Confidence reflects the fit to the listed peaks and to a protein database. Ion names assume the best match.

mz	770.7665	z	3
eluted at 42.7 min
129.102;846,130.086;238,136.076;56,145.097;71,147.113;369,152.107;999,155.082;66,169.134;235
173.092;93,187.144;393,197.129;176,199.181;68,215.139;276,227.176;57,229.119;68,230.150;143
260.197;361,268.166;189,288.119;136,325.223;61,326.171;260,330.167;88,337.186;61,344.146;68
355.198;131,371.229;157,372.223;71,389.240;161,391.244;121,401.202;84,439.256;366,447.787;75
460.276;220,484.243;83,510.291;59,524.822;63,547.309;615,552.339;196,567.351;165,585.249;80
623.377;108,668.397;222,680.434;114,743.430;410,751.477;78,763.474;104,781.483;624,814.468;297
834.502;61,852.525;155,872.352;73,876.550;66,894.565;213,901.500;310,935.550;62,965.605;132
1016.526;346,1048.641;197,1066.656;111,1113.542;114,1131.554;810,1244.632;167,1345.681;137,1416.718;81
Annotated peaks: y1 +K at 147.11 | y2 +I at 260.20 | y3 +E at 389.24 | y4 +A at 460.28 | y5 +S at 547.31 | y6 +K(cr) at 743.43 | y7 +A at 814.47 | y8 +S at 901.50 | y9 +D at 1016.53 | y10 +D at 1131.55 | y11 +L at 1244.63 | y12 +T at 1345.68 | y13 +A at 1416.72 | b2 +LT at 215.14 | b6 at 668.40 | b7 +L at 781.48 | b7 2+ at 391.24 | b8 +I at 894.57 | b8 2+ at 447.79 | b9 +A at 965.61 | b10 +T at 1066.66 | y1-H2O at 129.10 | y1-NH3 at 130.09 | y3-H2O at 371.23 | y10-H2O at 1113.54 | b2-H2O at 197.13 | b3-H2O at 325.22 | b7-H2O at 763.47 | b8-H2O at 876.55 | b10-H2O at 1048.64 | b10-H2O 2+ at 524.82 | a2 at 187.14 | AT-CO internal at 145.10 | AT-H2O internal at 155.08 | AT internal at 173.09 | LI-CO internal at 199.18 | LI internal at 227.18 | VE internal at 229.12 | TK internal at 230.15 | AK(cr) internal at 268.17 | SAE internal at 288.12 | PVE internal at 326.17 | TLD internal at 330.17 | SAK(cr)-H2O internal at 337.19 | LDD internal at 344.15 | SAK(cr) internal at 355.20 | ATLD internal at 401.20 | PVEL internal at 439.26 | K(cr)SAE internal at 484.24 | PVELI internal at 552.34 | PVELIA internal at 623.38
Suggested sequence: LTKPVELIATLDDSAK(cr)SAEIK
Conf.: very strong, 99%
Could also be: n/a
Mods: crotonylation on K16 | Elemental formula: C103H176N24O35 | Calculated monoisotopic mass: 2309.2730 Da | Explained intensity: 83% | Cleavages seen: 16 of 20 | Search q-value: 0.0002 | Source protein: Alkyl hydroperoxide reductase subunit F (ahpF, P35340) | Species: Escherichia coli | Observed mass: 2309.278 Da

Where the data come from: Origin (species): Escherichia coli. The study asks whether lysine crotonylation occurs in Escherichia coli and how the crotonyltransferase YjgM affects polymyxin resistance through crotonylation of PmrA. Crotonylated peptides were enriched from whole-cell protein digests and analysed by LC-MS/MS. Only one wild-type run is deposited here. Recorded for this sample: material: whole-cell protein; genotype: wild type; extract: crotonyl-lysine peptide enrichment. Peptides were produced with trypsin as the protease. Instrument: Q Exactive; fragmentation: HCD.